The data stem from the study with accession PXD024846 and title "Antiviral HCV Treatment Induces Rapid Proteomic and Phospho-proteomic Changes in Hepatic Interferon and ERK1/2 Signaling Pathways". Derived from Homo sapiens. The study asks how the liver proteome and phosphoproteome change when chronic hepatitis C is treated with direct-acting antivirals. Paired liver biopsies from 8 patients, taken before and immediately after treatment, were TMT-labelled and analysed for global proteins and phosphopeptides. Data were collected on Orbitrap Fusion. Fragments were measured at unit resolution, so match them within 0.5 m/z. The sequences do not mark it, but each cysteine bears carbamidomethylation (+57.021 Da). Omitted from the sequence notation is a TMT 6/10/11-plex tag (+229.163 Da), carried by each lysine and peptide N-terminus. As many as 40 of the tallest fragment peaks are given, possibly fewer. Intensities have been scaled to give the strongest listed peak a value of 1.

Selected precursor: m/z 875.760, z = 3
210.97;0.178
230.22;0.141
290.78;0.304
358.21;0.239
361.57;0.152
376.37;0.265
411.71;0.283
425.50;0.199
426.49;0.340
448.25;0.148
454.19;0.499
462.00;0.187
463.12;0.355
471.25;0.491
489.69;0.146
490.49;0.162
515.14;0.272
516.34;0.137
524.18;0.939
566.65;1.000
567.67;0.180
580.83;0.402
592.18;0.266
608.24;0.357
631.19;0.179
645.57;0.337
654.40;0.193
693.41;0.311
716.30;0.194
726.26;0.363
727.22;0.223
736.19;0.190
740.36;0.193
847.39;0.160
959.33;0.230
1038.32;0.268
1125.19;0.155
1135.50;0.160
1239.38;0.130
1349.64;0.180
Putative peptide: QLHLEGAS(+79.97)LELSDDDTESK 90%; or QLHLEGASLELS(+79.97)DDDTESK 10%
Formula: C102[13C]8H180N25[15N]2O44P | Calculated monoisotopic mass: 2624.2624 Da | Matched intensity: 45% | Backbone bonds with an ion: 9 of 18 | Protein match: Myosin-10 (MYH10, P35580) | Species: Homo sapiens | Stretches of unproven order: Q1-L2, E5-A7, S8-S12
What each peak is, assuming the first: 358.21 -> b1 or y1-18 | 361.57 -> b4^2+ | 376.37 -> y1 | 454.19 -> b6^2+ or b2-17 | 463.12 -> y2 | 471.25 -> b2 | 489.69 -> b7^2+ | 524.18 -> b8-98^2+ | 580.83 -> b9-98^2+ | 592.18 -> y3 | 608.24 -> b3 | 645.57 -> b10-98^2+ | 693.41 -> y4 | 1038.32 -> y7